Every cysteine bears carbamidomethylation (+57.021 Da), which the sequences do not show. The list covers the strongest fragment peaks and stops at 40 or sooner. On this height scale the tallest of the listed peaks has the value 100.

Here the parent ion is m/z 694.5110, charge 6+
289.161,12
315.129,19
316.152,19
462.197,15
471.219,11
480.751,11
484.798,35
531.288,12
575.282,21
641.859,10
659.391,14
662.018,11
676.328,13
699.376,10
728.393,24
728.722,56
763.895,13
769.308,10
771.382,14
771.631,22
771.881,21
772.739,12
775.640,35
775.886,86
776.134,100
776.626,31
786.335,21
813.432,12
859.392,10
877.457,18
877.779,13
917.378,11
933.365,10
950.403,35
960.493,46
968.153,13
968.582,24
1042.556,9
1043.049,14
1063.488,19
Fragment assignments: 289.161 (y2), 531.288 (y4), 968.582 (y8), 484.798 (y8(2+)), 641.859 (y11(2+)), 1042.556 (y18(2+)), 728.393 (y19(3+)), 315.129 (b3), 462.197 (b4), 575.282 (b5), 676.328 (b6), 950.403 (b8), 1063.488 (b9), 471.219 (int PTSNA), 728.722 (y19(3+) isotope), 1043.049 (y18(2+) isotope)
Top hit: NAEFLTCNIPTSNASNNMVTTEKVENGQEPVIKLENR - probable
PTMs: only the fixed ones | Bonds covered: 12 of 36 | Protein match: Double-stranded RNA-specific adenosine deaminase (ADAR, P55265) | Protein's organism: Homo sapiens | Measured neutral mass: 4161.022 Da | Residues the ladder does not order: N1-E3, C7-N8, P10-M18, T20-N26, G27-E29, P30-K33, L34-E35, N36-R37

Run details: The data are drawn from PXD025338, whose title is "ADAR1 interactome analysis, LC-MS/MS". Species sampled: Homo sapiens. The sample: strain: HEK-293T; material: cells. Proteolysis: trypsin. Precursors were fragmented using HCD; instrument: Q Exactive.